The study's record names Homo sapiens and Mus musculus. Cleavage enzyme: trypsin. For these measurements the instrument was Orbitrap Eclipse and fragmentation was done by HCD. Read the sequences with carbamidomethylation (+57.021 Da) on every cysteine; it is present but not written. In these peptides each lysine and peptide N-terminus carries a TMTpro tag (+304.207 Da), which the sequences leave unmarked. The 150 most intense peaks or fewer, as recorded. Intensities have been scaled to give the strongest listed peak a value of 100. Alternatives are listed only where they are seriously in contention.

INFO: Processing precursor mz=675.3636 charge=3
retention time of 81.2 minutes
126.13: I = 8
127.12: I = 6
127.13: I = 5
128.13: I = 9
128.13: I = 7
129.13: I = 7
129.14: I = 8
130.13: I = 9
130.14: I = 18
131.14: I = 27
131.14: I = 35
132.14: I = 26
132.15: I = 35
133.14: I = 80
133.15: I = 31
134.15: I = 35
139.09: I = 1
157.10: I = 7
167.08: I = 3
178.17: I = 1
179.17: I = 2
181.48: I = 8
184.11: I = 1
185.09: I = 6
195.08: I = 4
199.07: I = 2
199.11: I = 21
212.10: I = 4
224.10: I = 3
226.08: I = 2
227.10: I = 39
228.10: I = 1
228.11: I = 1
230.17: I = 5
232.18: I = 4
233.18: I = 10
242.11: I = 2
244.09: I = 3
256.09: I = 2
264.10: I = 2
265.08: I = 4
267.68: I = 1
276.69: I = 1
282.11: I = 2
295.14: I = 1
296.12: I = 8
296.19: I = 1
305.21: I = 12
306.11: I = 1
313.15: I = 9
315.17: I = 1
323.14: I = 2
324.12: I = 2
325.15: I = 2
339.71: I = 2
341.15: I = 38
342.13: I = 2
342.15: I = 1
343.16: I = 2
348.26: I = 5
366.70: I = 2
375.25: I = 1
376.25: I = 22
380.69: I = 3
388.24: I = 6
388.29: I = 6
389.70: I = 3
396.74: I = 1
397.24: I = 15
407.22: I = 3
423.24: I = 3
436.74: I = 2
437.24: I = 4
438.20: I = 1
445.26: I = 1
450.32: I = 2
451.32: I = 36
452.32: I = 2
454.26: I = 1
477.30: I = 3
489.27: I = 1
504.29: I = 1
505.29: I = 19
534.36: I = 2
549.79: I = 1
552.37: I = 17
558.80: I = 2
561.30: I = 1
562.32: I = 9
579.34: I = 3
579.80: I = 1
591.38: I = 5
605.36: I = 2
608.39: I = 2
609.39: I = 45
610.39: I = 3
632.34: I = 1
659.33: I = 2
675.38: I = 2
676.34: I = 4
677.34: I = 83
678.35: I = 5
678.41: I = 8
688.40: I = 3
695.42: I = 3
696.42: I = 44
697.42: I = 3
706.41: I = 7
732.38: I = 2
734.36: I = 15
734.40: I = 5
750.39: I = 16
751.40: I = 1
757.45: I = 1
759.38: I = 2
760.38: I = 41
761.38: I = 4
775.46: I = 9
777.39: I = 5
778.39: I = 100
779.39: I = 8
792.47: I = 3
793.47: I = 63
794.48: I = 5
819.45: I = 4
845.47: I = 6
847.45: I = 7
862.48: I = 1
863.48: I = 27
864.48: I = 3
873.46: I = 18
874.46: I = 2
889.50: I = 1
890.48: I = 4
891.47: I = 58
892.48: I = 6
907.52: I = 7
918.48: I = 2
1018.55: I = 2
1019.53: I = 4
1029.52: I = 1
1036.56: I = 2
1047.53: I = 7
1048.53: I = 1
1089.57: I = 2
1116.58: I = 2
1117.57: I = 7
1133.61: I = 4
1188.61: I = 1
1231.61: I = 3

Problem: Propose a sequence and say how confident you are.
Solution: AEGDTLPENPSGTK
Certainty: 0.99

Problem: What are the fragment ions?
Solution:
y1 +K 451.32
y2 +T 552.37
y2^2+ 276.69
y3 +G 609.39
y4 +S 696.42
y5 +P 793.47
y5^2+ 397.24
y6 +N 907.52
y6^2+ 454.26
y7 +E 1036.56
y8 +P 1133.61
b1 +A 376.25
b2 +E 505.29
b3 +G 562.32
b4 +D 677.34
b5 +T 778.39
b6 +L 891.47
b8 +PE 1117.57
b9 +N 1231.61
y2-H2O 534.36
y2-H2O^2+ 267.68
y3-H2O 591.38
y3-H2O^2+ 296.19
y4-H2O 678.41
y4-H2O^2+ 339.71
y5-H2O 775.46
y5-H2O^2+ 388.24
y6-H2O 889.50
y6-H2O^2+ 445.26
y7-H2O 1018.55
y7-NH3 1019.53
y8-NH3 1116.58
y8-NH3^2+ 558.80
b4-H2O 659.33
b5-H2O 760.38
b6-H2O 873.46
a1 348.26
a2 477.30
a5 750.39
a6 863.48
a8 1089.57
int. PS-CO 157.10
int. PS-H2O 167.08
int. NP-CO 184.11
int. PS 185.09
int. PE-CO 199.11
int. NP 212.10
int. PSG-H2O 224.10
int. EN-H2O 226.08
int. PE 227.10
int. PSG 242.11
int. EN 244.09
int. PEN-H2O 323.14
int. PEN 341.15
int. PSGT 343.16
int. PENP 438.20
cleaved tag 305.21
reporter 126.13
reporter 127.12
reporter 127.13
reporter 128.13
reporter 128.13
reporter 129.13
reporter 129.14
reporter 130.13
reporter 130.14
reporter 131.14
reporter 131.14
reporter 132.14
reporter 132.15
reporter 133.14
reporter 133.15
reporter 134.15
int. PE iso1 228.11
int. PEN iso1 342.15
y1 iso1 452.32
y3 iso1 610.39
b4 iso1 678.35
y4 iso1 697.42
a5 iso1 751.40
b5-H2O iso1 761.38
b5 iso1 779.39
y5 iso1 794.48
a6 iso1 864.48
b6-H2O iso1 874.46
b6 iso1 892.48

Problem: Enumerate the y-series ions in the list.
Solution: y1, y2, y3, y4, y5, y6, y7 and y8.